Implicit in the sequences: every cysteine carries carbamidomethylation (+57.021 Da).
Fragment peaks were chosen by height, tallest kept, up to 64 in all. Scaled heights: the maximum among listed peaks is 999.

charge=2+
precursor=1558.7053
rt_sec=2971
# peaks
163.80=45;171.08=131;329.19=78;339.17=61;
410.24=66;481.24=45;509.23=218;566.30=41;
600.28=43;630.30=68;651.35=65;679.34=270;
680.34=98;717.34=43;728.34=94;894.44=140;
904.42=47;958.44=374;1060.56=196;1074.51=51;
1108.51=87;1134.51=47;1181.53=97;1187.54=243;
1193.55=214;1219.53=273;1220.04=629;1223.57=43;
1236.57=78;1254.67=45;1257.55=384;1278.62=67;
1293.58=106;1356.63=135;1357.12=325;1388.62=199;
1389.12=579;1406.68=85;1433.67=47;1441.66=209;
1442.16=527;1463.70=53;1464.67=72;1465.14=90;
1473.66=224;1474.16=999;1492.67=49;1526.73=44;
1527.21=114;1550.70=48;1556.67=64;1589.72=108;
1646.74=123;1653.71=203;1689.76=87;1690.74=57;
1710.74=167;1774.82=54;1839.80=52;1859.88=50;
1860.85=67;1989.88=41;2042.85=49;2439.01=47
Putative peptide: GLP[Oxidation]GPP[Oxidation]GAP[Oxidation]GPQGFQGPP[Oxidation]GEP[Oxidation]GEP[Oxidation]GASGPM[Oxidation]GPR
ID confidence: 35%
Other candidates: other, 65%
Precursor neutral mass: 3115.396 Da
Fragment assignments:
y(3) 329.19
PP[Oxidation]GA internal 339.17
y(6) 630.30
a(8) 651.35
b(8) 679.34
y(7) 717.34
y(10)-CH4SO 894.44
y(10) 958.44
b(12) 1074.51
y(23)^2 1134.51
y(25)-CH4SO^2 1187.54
y(13)-CH4SO 1193.55
y(25)^2 1219.53
y(25)^2+i 1220.04
y(13) 1257.55
b(14) 1278.62
y(29)-CH4SO^2 1356.63
y(29)-CH4SO^2+i 1357.12
y(29)^2 1388.62
y(29)^2+i 1389.12
b(15) 1406.68
y(31)-CH4SO^2 1441.66
y(31)-CH4SO^2+i 1442.16
b(16) 1463.70
y(31)-H2O^2 1464.67
y(31)-NH3^2 1465.14
y(31)^2 1473.66
y(16)-CH4SO 1492.67
y(16) 1556.67
y(17)-CH4SO 1589.72
y(18)-CH4SO 1646.74
y(17) 1653.71
y(18) 1710.74
b(20) 1859.88
y(21) 2042.85

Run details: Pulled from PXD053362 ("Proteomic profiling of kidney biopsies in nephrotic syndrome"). Sample origin: Homo sapiens. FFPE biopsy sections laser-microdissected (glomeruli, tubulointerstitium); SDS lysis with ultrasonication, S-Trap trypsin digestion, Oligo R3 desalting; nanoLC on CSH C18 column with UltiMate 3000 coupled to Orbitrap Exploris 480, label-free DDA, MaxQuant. Recorded for this sample: material: laser-microdissected kidney biopsy tissue (FFPE); clinical group: idiopathic nephrotic syndrome. The protease used was trypsin. Spectra from Orbitrap Exploris 480, fragmentation method HCD.